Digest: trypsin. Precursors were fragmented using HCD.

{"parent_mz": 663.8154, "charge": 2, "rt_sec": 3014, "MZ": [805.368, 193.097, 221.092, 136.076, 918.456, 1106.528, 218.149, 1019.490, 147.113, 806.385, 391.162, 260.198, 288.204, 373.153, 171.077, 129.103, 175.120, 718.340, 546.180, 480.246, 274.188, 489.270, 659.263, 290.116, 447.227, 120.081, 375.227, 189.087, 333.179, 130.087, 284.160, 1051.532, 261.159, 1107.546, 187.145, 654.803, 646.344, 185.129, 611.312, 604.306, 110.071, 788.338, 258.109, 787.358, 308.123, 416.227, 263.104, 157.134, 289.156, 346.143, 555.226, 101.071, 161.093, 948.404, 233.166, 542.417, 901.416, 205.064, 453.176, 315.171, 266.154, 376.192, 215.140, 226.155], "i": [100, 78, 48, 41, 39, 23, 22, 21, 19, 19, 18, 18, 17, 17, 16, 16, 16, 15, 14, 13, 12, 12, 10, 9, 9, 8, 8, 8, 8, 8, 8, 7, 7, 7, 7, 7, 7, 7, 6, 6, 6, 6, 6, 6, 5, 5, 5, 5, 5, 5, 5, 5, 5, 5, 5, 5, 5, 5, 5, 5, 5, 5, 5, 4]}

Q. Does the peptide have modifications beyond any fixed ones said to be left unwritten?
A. No reportable modification.

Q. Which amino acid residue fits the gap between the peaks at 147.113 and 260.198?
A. Gap: 113.085 | Match: leucine or isoleucine (L/I) | Residue mass: 113.084

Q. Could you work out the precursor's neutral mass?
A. Subtract 1.00728 from the m/z and multiply the result by 2: 1325.616 Da.

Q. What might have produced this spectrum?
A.
1. GYSTISNDNDIK	99%

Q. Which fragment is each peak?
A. y1-18 (129.103); y1-17 (130.087); imm. Y (136.076); y1 (147.113); internal ST-28 (161.093); internal ST-18 (171.077); internal TI-28 (187.145); internal ST (189.087); a2 (193.097); internal TI (215.140); b2 (221.092); y2 (260.198); b3-18 (290.116); b3 (308.123); y3 (375.227); b4-18 (391.162); y4 (489.270); y5 (604.306); prec-18^2+ (654.803); y6 (718.340); y7-18 (787.358); y7-17 (788.338); y7 (805.368); y8-17 (901.416); y8 (918.456); y9 (1019.490); y10 (1106.528)

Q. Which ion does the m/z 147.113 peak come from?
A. What appears at m/z 147.113 is y1, namely the last residue (K), charge 1+.